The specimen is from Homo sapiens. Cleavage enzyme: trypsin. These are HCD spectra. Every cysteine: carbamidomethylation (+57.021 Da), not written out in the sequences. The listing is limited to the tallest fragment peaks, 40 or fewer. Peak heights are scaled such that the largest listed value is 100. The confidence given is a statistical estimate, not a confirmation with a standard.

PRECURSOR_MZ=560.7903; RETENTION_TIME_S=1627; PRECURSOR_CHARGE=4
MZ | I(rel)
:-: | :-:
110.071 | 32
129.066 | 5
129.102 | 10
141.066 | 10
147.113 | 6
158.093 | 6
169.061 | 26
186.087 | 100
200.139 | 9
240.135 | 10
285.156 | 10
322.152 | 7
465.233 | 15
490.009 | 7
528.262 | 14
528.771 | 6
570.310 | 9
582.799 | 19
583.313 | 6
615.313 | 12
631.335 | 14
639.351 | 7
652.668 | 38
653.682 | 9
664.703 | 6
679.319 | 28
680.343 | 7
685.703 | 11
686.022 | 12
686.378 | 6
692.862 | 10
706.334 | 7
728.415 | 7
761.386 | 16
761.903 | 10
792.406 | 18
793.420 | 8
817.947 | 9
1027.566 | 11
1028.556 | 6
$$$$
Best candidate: GQVPSHLHGSTPIHLGATAGM[Oxidation]R (confidence 90%)
Monoisotopic mass: 2239.1280 Da
Precursor error: +1.8 ppm
Cleavages seen: 9 of 21
Protein match: Ectonucleoside triphosphate diphosphohydrolase 3 (ENTPD3, O75355)
Species: Homo sapiens
Peaks accounted for: [(186.087, "b2"), (652.668, "y19+++"), (110.071, "imm H"), (679.319, "y7"), (169.061, "b2-NH3"), (792.406, "y8"), (761.386, "y15++"), (465.233, "y9++"), (685.703, "y20+++"), (285.156, "b3"), (692.862, "y14++"), (570.310, "y11++"), (322.152, "y2"), (158.093, "a2"), (129.066, "internal GA")]